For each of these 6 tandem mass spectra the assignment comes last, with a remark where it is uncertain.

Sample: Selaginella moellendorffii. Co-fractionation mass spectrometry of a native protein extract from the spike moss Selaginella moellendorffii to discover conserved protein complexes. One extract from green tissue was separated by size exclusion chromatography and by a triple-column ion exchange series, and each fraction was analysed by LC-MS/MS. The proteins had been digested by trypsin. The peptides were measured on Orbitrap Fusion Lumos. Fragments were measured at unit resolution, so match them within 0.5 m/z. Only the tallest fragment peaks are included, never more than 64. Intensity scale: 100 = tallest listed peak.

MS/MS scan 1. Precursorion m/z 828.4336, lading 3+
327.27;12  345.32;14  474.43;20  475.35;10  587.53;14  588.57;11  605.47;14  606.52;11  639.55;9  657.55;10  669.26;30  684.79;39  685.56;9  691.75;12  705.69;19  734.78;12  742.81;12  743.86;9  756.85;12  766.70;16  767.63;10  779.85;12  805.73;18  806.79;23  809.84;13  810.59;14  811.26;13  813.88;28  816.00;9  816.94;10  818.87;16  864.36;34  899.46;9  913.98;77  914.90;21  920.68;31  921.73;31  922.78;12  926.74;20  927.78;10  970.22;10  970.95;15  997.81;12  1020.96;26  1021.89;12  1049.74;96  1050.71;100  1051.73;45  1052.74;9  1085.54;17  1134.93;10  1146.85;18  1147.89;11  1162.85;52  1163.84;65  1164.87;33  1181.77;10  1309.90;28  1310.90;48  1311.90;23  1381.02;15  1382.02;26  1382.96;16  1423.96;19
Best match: VDVETIVDKFPN(+0.98)QALDFYGALK
Confidence: 70%
Lower-ranked matches: VDVETIVDKFPNQ(+0.98)ALDFYGALK - 20%
Observed mass: 2482.279 Da
Fragment ions, taking the likeliest candidate:
y12++	669.26
y13++	742.81
b14++	779.85
y14++	806.79
y15++	864.36
y16++	913.98
y8	926.74
y8 isotope	927.78
y17++	970.95
y18++	1020.96
y19++	1085.54

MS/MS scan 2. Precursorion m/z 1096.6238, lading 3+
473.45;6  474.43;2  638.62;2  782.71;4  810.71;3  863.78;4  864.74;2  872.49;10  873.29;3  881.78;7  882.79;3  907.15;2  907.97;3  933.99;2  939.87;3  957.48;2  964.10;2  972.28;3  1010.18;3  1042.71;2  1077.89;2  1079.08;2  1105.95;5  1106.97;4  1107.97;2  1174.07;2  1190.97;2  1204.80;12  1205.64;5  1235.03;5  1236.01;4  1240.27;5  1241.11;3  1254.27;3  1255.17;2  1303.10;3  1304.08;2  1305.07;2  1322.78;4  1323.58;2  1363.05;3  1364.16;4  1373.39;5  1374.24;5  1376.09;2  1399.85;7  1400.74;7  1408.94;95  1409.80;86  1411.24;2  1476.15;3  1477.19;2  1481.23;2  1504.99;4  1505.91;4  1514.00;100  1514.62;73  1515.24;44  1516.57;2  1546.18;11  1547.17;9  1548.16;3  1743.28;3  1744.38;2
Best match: LWTAPQIAPVLNAGLPAVIQEPLLHTAPIPF
Confidence: 90%
Elemental formula: C158H247N37O39
Calculated mass: 3286.8482 Da
Observed mass: 3286.850 Da
Fragment ions:
y4	473.45
y4 isotope	474.43
y7	782.71
b7	810.71
y16++	872.49
b8	881.78
b8 isotope	882.79
b10	1077.89
y10	1105.95
y10 isotope	1106.97
b11	1190.97
y11	1235.03
y11 isotope	1236.01
y12	1363.05
b26-H2O++	1364.16
b13	1376.09
y13	1476.15
y13 isotope	1477.19
b15	1546.18
b15 isotope	1547.17
y16	1743.28
y16 isotope	1744.38

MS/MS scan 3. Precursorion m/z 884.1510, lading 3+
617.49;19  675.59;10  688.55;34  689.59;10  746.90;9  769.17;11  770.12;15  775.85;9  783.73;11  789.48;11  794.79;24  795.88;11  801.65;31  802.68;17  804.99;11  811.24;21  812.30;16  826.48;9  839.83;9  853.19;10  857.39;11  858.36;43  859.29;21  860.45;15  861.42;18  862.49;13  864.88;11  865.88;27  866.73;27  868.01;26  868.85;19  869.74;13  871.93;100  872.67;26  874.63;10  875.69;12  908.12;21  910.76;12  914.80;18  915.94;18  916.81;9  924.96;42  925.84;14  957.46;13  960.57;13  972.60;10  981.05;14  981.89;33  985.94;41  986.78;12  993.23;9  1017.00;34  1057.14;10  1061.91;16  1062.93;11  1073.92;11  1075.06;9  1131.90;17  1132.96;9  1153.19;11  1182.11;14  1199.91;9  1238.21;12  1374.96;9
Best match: LLDLVQEHTPLQEAFLLADDVLR isolated at M+2
Confidence: 75%
Observed mass: 2649.431 Da (M+2 peak)
Fragment ions:
y5	617.49
y6	688.55
y6 isotope	689.59
b14++	794.79
y7	801.65
y7 isotope	802.68
y8	914.80
b16++	924.96
b18++	1017.00
y9	1061.91
y9 isotope	1062.93
b20++	1131.90

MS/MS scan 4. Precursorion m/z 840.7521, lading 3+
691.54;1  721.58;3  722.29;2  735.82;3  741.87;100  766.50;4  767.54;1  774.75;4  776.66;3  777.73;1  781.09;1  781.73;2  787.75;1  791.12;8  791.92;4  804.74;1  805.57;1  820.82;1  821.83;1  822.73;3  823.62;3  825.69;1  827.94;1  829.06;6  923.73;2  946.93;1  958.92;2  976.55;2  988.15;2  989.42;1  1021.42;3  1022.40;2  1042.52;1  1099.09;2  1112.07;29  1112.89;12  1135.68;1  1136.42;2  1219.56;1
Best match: NGAGIGQEFIAQVVGSTNSTQEPSK isolated at M+1
Confidence: 55%
Observed mass: 2519.234 Da (M+1 peak)
Fragment ions:
b15++	721.58
b21-H2O++	1021.42

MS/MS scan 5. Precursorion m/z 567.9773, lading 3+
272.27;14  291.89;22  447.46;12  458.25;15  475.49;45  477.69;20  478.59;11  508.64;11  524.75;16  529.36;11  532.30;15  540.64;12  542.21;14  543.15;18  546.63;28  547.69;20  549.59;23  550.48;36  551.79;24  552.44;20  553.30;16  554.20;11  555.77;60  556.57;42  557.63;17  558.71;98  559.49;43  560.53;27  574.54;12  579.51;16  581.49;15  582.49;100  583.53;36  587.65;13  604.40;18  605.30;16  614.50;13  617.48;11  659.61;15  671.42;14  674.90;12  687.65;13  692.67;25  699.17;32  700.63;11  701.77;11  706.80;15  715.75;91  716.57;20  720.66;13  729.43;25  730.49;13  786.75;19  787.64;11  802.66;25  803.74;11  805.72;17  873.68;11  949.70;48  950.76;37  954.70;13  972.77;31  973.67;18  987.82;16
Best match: QLILATGMSGFPNVPR isolated at M+1
Confidence: 85%
Elemental formula: C76H125N21O21S
Calculated mass: 1699.9080 Da
Observed mass: 1700.910 Da (M+1 peak)
Fragment ions:
y2	272.27
y5	582.49
y5 isotope	583.53
y12++	617.48
b14++	715.75
y6	729.43
y8	873.68
b10	972.77
b10 isotope	973.67

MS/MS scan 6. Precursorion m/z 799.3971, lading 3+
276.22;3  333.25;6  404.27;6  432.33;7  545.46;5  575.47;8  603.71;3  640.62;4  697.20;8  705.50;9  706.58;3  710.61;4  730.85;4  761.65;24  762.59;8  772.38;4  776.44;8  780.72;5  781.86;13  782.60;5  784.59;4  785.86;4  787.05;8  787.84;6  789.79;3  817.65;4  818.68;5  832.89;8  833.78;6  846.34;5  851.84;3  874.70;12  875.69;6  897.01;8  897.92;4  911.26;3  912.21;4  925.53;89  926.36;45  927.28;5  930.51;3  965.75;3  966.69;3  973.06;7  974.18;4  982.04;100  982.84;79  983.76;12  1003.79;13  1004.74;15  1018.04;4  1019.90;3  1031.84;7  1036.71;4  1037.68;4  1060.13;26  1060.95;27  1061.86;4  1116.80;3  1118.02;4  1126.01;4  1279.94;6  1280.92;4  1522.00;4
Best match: LAIEDYPYAADGLEIWDALEK isolated at M+1
Confidence: 90%
Elemental formula: C111H163N23O36
Calculated mass: 2394.1631 Da
Observed mass: 2395.169 Da (M+1 peak)
Fragment ions:
y2	276.22
y5	575.47
b12++	640.62
b13++	697.20
b6	705.50
b6 isotope	706.58
y6 or b14++	761.65
b7-H2O	784.59
y15++	846.34
y7	874.70
y7 isotope	875.69
b16++	911.26
b8	965.75
y8	1003.79
b9	1036.71
b19++	1060.95
y9	1116.80
b12	1279.94
b12 isotope	1280.92
b14	1522.00